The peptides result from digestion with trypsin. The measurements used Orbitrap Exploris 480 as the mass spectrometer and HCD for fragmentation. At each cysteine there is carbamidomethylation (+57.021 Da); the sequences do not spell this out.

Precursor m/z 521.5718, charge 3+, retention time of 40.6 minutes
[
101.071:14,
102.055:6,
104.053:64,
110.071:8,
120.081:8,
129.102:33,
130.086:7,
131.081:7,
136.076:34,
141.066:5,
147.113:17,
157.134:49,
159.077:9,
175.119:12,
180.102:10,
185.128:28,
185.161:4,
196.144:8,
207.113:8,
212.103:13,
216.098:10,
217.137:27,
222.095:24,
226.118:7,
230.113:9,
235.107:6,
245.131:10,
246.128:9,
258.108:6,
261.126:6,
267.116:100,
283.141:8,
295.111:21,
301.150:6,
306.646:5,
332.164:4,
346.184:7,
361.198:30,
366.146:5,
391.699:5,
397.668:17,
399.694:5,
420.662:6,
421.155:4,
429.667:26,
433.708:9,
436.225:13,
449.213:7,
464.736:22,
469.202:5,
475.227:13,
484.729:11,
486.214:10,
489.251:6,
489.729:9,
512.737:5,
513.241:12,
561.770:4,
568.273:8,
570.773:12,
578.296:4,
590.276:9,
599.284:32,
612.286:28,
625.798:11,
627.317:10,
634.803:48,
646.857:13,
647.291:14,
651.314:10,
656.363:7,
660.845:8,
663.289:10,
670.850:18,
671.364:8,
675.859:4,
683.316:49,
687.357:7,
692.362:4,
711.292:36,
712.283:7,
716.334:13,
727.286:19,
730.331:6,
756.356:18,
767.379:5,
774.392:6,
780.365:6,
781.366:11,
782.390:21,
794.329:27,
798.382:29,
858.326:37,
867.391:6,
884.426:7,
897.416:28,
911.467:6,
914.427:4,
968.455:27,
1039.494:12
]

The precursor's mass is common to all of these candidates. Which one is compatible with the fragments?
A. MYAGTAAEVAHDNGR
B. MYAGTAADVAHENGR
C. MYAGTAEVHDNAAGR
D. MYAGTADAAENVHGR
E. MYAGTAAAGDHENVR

B, peptide MYAGTAADVAHENGR. Series b and y, matched ions: 13 for A, 19 for B, 10 for C, 12 for D and 12 for E.

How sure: 0.99
Interpreted peaks: {"102.055": "Imm-E", "104.053": "Imm-M", "110.071": "Imm-H", "136.076": "Imm-Y", "175.119": "y(1)", "212.103": "AGT-18 internal", "230.113": "AGT internal", "258.108": "AAD internal", "267.116": "a(2)", "295.111": "b(2)", "301.150": "AGTA internal", "306.646": "y(5)^2+", "346.184": "y(3)", "366.146": "b(3)", "391.699": "y(7)^2+", "449.213": "y(8)^2+", "475.227": "y(4)", "484.729": "y(9)^2+", "561.770": "y(11)-18^2+", "570.773": "y(11)^2+", "590.276": "y(12)-18^2+", "599.284": "y(12)^2+", "612.286": "y(5)", "625.798": "y(13)-18^2+", "634.803": "y(13)^2+", "683.316": "y(6)", "716.334": "y(14)^2+", "782.390": "y(7)", "897.416": "y(8)", "968.455": "y(9)", "1039.494": "y(10)"}